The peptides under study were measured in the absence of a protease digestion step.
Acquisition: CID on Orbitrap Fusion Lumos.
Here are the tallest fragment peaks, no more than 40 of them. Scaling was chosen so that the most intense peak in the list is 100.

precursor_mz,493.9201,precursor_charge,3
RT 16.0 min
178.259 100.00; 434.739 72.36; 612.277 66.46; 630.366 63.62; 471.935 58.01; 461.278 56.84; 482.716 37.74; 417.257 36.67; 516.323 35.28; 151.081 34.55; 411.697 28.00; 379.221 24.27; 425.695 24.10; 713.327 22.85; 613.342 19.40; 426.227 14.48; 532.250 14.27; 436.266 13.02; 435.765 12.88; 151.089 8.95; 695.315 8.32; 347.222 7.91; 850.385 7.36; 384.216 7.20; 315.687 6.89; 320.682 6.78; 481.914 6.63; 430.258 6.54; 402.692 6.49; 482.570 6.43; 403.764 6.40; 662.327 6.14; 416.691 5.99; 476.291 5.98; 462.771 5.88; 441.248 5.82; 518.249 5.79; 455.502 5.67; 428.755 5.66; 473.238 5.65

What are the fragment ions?
417.257 = y3 +KNR; 516.323 = y4 +V; 630.366 = y5 +N; 315.687 = y5++; 384.216 = y6++ +H; 434.739 = y7++ +T; 662.327 = y10++ +YYE; 612.277 = b4; 713.327 = b5 +T; 850.385 = b6 +H; 425.695 = b6++; 482.716 = b7++ +N; 532.250 = b8++ +V; 613.342 = y5-NH3; 426.227 = y7-NH3++; 695.315 = b5-H2O; 416.691 = b6-H2O++

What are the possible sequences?
RYYETHNVKNR
Reliability: 99%

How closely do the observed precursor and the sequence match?
Since the calculated m/z is 493.9199, the error works out to +0.4 ppm.

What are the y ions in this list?
y3, y4, y5, y6, y7 and y10.

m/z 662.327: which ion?
Ion: y10++. m/z: 662.327. Corresponds to the last 10 residues (YYETHNVKNR), charge 2+.

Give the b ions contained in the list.
b4, b5, b6, b7 and b8.